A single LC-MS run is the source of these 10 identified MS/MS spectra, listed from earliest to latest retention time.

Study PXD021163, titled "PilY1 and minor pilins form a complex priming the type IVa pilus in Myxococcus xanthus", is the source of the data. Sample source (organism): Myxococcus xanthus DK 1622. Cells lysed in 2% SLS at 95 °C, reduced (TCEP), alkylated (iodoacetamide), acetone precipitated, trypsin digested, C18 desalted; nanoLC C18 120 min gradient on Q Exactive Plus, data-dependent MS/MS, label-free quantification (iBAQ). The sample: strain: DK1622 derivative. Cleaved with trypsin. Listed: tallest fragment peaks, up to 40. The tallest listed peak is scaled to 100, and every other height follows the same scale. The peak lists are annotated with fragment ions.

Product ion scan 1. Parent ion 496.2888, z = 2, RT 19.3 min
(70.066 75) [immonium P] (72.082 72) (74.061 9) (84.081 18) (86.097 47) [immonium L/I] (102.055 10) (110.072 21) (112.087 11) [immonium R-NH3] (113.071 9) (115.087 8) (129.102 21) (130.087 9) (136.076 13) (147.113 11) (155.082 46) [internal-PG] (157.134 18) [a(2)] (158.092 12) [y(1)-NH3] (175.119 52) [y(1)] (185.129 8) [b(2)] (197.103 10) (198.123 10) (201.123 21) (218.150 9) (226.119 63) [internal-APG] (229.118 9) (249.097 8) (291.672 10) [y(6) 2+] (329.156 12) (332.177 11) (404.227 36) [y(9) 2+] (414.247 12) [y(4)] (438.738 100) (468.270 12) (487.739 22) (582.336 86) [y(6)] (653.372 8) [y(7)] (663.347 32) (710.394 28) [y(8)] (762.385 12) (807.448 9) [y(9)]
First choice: LAPGAPAPAAR
Confidence in the match: secure, 99%
Source protein: 3-methyl-2-oxobutanoate hydroxymethyltransferase (panB, Q1DAN9) | Precursor neutral mass: 990.563 Da

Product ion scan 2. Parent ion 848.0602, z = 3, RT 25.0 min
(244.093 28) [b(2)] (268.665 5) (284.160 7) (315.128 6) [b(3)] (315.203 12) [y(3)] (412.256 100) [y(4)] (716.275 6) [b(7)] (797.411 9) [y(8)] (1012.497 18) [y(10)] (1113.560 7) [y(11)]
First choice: DQAGSQEGGLQAEGTTSQGQAEPPAK
Confidence in the match: probable, 90%
Source protein: ParBC domain-containing protein (padC, Q1D3H3) | Precursor neutral mass: 2541.159 Da

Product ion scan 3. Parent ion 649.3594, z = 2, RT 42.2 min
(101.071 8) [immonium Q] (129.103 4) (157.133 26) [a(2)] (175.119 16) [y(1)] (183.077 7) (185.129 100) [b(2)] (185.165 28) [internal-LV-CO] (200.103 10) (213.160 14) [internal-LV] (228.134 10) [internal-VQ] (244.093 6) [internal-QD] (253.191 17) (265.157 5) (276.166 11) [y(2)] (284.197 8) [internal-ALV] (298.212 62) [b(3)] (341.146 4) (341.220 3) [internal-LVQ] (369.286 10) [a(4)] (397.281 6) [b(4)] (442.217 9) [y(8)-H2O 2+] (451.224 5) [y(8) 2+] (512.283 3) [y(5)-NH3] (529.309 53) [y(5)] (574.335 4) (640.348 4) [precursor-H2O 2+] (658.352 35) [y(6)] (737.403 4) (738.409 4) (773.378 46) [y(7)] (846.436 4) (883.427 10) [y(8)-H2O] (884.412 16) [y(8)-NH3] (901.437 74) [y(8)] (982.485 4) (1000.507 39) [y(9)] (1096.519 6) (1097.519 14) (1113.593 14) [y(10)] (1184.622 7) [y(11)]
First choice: IALVQDEPGVTR
Confidence in the match: secure, 99%
Source protein: GTPase Der (der, Q1D5X5) | Precursor neutral mass: 1296.704 Da

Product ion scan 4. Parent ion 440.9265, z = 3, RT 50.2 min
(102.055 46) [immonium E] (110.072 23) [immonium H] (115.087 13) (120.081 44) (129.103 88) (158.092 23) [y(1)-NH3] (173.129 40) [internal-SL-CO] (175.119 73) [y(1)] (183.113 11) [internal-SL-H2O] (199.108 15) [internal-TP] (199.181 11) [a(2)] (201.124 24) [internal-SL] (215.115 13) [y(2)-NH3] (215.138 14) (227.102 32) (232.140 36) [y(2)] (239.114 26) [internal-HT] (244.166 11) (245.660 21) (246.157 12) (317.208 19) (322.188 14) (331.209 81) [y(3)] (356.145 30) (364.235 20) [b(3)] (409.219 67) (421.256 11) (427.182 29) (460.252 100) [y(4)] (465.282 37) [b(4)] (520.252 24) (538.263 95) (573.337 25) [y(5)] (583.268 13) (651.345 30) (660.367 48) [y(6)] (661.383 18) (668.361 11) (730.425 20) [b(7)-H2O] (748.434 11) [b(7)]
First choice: LIHTPVSLEVGR
Confidence in the match: secure, 99%
Source protein: ATPase AAA-type core domain-containing protein (MXAN_2986, Q1D828) | Precursor neutral mass: 1319.758 Da
Probably mixed in: LKPEEALESFR, 3+, precursor 440.24. Ions: y(2) (322.19), y(3) (409.22), y(4) (538.26), y(5) (651.35), b(6) (668.36)

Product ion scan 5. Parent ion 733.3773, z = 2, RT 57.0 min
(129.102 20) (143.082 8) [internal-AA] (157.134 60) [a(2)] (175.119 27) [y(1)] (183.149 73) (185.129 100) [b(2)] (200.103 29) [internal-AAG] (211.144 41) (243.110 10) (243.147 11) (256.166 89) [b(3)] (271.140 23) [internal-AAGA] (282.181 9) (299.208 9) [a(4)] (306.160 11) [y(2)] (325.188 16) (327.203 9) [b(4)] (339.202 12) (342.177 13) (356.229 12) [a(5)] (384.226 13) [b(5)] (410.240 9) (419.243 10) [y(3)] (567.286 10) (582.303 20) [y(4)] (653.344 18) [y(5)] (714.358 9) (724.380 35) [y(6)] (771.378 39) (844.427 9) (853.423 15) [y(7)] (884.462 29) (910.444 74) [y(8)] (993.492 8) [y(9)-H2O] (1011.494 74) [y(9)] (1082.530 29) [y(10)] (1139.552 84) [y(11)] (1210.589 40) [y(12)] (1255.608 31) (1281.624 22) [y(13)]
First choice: ALAAGATGEAAYLMR
Confidence in the match: secure, 99%
Source protein: Lipoprotein (MXAN_1162, Q1DD51) | Precursor neutral mass: 1464.740 Da

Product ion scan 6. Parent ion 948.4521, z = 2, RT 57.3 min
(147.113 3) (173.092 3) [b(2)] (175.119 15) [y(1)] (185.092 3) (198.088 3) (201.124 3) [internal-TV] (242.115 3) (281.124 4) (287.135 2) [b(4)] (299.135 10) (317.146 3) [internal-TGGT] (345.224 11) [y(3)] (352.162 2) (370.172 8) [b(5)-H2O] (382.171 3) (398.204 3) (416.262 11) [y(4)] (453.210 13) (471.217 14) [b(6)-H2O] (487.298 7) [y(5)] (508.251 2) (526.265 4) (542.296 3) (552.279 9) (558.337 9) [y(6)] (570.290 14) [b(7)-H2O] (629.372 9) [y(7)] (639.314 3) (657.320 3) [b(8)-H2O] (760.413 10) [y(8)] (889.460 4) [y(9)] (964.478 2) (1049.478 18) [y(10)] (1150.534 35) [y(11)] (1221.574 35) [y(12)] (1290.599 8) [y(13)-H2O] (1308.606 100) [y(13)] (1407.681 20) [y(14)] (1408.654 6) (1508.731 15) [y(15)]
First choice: ATGGTTVSATC[Carbamidomethyl]EMAAAAGIR
Confidence in the match: secure, 99%
Source protein: Pseudouridine-5'-phosphate glycosidase (psuG, Q1D739) | Precursor neutral mass: 1894.890 Da

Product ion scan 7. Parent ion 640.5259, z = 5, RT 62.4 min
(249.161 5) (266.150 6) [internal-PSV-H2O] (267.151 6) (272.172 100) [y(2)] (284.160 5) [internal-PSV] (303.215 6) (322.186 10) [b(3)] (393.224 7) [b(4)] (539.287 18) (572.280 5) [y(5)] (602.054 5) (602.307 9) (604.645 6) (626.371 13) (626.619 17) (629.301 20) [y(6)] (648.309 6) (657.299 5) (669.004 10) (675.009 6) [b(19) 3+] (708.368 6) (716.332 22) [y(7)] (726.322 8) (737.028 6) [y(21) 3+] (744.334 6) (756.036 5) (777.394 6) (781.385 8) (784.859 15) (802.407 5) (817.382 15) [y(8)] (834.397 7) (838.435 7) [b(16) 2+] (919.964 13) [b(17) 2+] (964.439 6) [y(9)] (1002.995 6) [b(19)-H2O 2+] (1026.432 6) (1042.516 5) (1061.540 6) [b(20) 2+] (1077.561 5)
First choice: ALHAYSPLHNVKDGTAYPSVLFTSGANDPR
Confidence in the match: probable, 90%
Source protein: prolyl oligopeptidase (MXAN_3129, Q1D7P1) | Precursor neutral mass: 3197.593 Da

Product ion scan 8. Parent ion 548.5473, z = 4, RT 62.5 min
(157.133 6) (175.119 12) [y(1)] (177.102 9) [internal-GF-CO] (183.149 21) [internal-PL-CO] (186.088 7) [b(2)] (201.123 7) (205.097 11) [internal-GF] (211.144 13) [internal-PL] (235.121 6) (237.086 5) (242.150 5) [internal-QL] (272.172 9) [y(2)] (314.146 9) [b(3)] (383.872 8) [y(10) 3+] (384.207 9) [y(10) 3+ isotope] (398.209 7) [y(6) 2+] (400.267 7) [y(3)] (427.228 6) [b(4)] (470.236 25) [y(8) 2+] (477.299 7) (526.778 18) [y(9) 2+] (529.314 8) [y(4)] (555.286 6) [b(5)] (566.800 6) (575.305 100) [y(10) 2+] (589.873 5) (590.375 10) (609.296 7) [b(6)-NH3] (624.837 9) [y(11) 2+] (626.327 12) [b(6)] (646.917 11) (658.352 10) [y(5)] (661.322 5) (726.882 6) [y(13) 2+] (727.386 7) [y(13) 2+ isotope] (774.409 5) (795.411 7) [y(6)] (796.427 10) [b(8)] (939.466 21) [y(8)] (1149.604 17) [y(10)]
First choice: ANQLQALGFVPLGSHEEKPR
Confidence in the match: secure, 99%
Source protein: Uncharacterized protein (MXAN_5884, Q1D002) | Precursor neutral mass: 2190.160 Da

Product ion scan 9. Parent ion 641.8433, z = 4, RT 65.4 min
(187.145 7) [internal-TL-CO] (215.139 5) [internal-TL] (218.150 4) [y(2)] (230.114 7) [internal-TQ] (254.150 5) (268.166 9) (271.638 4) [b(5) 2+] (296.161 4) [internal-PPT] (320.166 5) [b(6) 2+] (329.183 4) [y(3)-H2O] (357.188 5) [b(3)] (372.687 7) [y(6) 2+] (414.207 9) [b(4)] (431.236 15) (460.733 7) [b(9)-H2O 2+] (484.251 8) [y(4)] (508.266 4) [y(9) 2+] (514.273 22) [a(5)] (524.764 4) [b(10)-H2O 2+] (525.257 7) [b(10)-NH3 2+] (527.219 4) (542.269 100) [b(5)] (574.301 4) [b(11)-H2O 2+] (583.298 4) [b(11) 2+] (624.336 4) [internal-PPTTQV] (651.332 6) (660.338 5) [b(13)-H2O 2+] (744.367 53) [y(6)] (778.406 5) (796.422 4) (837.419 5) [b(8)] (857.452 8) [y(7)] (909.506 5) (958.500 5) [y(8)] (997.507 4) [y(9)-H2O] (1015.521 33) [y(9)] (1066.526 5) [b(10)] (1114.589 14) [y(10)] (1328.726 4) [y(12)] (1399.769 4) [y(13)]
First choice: RAEGQPPTTQVATLVGTLPYHEAK
Confidence in the match: secure, 99%
Source protein: Sigma-54 dependent transcriptional regulator, Fis family (MXAN_4899, Q1D2R7) | Precursor neutral mass: 2563.344 Da

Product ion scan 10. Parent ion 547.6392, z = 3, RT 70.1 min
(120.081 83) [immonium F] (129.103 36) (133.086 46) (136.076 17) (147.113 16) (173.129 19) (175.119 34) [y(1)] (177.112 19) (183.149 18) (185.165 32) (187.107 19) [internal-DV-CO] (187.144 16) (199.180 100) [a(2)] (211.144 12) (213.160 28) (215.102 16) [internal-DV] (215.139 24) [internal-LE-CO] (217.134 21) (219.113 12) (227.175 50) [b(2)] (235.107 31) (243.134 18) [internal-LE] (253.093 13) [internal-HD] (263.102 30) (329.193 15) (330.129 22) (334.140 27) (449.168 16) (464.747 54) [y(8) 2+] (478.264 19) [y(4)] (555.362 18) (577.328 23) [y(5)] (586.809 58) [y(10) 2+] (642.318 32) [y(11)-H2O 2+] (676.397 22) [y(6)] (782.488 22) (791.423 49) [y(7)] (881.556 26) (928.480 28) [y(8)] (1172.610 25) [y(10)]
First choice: LLLEPFHDVVTTTR
Confidence in the match: secure, 99%
Source protein: histidine kinase (MXAN_6855, Q1CXA1) | Precursor neutral mass: 1639.896 Da